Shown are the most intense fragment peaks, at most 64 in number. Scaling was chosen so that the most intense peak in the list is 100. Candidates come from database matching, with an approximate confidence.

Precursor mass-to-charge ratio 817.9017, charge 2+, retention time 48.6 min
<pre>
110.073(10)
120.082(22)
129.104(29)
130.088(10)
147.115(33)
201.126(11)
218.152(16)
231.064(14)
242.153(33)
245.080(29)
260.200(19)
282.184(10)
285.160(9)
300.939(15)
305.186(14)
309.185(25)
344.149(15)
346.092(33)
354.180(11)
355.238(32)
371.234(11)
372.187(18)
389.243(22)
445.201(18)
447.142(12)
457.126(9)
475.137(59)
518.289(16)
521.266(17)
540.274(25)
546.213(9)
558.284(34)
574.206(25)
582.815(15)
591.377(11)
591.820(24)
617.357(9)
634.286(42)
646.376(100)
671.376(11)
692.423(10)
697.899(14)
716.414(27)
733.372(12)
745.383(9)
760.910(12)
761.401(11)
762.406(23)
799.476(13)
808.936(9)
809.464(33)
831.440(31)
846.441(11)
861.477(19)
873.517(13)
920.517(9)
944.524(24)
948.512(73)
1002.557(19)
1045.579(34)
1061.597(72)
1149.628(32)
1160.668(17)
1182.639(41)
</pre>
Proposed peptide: DDDEVLSVQITDGTK, probability 99%
Formula: C67H111N17O30 | Precursor error: +12.6 ppm | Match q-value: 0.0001 | Protein match: DNA gyrase subunit A (gyrA, A0ABP2B7P3) | Residues: 647-661 | Organism: Leuconostoc gasicomitatum | Measured neutral mass: 1633.789 Da
Ions assigned: 129.10 y1-H2O | 130.09 y1-NH3 | 147.12 y1 | 231.06 b2 | 305.19 y3 | 344.15 internal DEV | 346.09 b3 | 447.14 a4 | 457.13 b4-H2O | 475.14 b4 | 521.27 y5 | 546.21 a5 | 574.21 b5 | 745.38 y7-NH3 | 762.41 y7 | 861.48 y8 | 948.51 y9 | 1061.60 y10 | 1160.67 y11

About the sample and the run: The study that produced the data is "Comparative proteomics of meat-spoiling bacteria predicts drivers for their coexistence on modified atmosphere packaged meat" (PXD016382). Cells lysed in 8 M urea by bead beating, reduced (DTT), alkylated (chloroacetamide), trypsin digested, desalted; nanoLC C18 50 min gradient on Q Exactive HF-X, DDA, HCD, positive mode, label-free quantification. The sample: material: bacterial cells; medium: meat simulation medium; time: exponential growth phase. Proteolysis was carried out with trypsin. The measurements used Q Exactive HF-X as the mass spectrometer and HCD for fragmentation.